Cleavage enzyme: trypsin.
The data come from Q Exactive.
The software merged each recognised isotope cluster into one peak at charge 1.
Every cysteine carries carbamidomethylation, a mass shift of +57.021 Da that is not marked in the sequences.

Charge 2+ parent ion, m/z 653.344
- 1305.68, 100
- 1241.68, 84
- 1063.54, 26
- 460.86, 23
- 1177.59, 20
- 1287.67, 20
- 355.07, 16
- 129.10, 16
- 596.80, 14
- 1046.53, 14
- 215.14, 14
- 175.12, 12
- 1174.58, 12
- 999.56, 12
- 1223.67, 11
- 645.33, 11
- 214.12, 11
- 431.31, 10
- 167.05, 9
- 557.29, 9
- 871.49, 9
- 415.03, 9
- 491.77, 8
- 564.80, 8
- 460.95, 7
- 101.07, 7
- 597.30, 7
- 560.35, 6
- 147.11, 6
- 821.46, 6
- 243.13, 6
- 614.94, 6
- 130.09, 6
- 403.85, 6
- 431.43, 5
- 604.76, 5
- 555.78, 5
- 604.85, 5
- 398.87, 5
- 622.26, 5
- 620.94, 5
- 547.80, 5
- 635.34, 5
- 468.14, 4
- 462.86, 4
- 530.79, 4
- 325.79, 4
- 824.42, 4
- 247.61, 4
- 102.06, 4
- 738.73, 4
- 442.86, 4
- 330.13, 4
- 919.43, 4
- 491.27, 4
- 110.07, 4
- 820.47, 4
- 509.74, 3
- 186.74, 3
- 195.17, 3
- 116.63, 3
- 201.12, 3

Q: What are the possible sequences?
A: IEQDM[Oxidation]LEKRK (confidence 99%)

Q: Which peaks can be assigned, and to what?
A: 1305.68 parent, 1063.54 y8, 129.10 y1-H2O, 596.80 y9++, 1046.53 y8-NH3, 215.14 a2, 1174.58 y9-H2O, 999.56 y8-CH4SO, 431.31 y3, 871.49 y7-CH4SO, 564.80 y9-CH4SO++, 101.07 imm(Q), 560.35 y4, 147.11 y1, 243.13 b2, 130.09 y1-NH3, 102.06 imm(E), 820.47 y6

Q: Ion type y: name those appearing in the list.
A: y1, y3, y4, y6, y8 and y9.